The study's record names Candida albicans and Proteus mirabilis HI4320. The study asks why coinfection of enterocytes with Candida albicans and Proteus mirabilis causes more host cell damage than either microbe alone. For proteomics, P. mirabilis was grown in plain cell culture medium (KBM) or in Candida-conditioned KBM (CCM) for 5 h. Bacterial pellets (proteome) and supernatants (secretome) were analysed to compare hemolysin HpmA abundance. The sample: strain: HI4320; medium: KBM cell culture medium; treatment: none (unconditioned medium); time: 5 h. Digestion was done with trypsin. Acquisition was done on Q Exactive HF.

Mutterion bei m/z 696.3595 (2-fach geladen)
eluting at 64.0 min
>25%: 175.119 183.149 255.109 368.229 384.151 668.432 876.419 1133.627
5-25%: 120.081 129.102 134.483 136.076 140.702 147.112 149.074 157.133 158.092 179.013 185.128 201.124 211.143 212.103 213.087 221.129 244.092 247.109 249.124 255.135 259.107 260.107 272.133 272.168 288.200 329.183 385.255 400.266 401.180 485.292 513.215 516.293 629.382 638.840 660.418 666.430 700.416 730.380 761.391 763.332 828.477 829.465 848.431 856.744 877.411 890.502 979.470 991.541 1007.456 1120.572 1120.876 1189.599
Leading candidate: DREYQAIMPLR (very strong)
Precursor mass error: +1.2 ppm
Backbone bonds with an ion: 10 of 10
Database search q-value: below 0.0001
Protein: DNA topoisomerase 4 subunit B (parE, B4F2J3)
Residues: 432-442
Taxon: Proteus mirabilis
Residues the ladder does not order: none
Assignments: {"y1": 175.119, "y2": 288.200, "y3": 385.255, "y4": 516.293, "y5": 629.382, "y6": 700.416, "y7": 828.477, "y8": 991.541, "y9": 1120.572, "y10++": 638.840, "b2": 272.133, "b3": 401.180, "b6": 763.332, "b7": 876.419, "b8": 1007.456, "y1-NH3": 158.092, "y3-NH3": 368.229, "b2-NH3": 255.109, "b3-NH3": 384.151, "a8": 979.470, "internal-AI-CO": 157.133, "internal-PL-CO": 183.149, "internal-AI": 185.128, "internal-PL": 211.143, "immonium Y": 136.076}